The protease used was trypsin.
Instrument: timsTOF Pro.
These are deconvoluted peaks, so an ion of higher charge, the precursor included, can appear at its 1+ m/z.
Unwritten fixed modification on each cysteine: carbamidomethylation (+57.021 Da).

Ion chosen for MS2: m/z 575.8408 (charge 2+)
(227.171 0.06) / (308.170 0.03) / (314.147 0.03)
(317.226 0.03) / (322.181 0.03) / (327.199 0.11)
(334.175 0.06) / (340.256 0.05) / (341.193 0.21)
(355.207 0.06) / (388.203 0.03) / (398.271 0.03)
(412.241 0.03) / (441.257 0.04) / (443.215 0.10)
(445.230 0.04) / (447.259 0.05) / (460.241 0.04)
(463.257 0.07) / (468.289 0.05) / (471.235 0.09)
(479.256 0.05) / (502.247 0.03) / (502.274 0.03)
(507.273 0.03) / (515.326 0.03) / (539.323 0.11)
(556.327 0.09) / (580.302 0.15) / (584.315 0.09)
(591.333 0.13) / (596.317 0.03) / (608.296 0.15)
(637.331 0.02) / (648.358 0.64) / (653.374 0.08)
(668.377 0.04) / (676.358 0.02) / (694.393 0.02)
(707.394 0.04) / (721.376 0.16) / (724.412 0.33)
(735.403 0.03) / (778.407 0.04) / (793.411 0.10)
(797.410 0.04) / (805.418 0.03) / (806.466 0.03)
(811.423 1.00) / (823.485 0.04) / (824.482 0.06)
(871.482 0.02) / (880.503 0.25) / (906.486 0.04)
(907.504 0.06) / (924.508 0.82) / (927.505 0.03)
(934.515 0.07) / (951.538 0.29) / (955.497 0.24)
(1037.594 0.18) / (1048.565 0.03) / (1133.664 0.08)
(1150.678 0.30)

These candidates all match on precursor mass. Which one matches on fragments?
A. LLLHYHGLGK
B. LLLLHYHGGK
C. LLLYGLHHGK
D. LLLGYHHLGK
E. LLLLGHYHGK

Choice C, LLLYGLHHGK.

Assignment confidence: firm
Peaks accounted for:
m/z 341.193: y3
m/z 591.333: y5
m/z 648.358: y6
m/z 811.423: y7
m/z 924.508: y8
m/z 1037.594: y9
m/z 340.256: b3
m/z 460.241: y4-H2O
m/z 1150.678: prec
m/z 308.170: internal-GLH
m/z 334.175: internal-LYG
m/z 445.230: internal-GLHH
m/z 447.259: internal-LLYG
m/z 471.235: internal-YGLH